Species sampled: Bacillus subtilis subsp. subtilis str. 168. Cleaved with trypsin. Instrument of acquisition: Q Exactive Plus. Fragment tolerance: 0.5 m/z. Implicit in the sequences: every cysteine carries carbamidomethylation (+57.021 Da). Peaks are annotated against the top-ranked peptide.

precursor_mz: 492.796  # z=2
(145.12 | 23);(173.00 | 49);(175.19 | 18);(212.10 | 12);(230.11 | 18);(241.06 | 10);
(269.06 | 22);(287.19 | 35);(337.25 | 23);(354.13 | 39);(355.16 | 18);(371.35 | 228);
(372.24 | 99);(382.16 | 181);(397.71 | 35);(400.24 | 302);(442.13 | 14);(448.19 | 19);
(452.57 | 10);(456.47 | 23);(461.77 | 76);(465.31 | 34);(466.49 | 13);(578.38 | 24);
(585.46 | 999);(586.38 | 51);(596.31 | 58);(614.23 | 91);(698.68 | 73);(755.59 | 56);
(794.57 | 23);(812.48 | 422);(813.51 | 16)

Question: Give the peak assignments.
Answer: 175.19 is y1 +R, 371.35 is y3 +PV, 585.46 is y5 +TL, 698.68 is y6 +I, 755.59 is y7 +G, 812.48 is y8 +G, 173.00 is b2 +TA, 287.19 is b4 +GG, 400.24 is b5 +I, 614.23 is b7 +TL, 354.13 is y3-NH3, 794.57 is y8-H2O, 269.06 is b4-H2O, 382.16 is b5-H2O, 596.31 is b7-H2O, 145.12 is a2, 813.51 is y8 iso1

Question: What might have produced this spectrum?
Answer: TAGGITLPVR (99%)

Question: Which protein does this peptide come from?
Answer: HTH-type transcriptional repressor CutR (cutR, P94433), residues 52 to 61.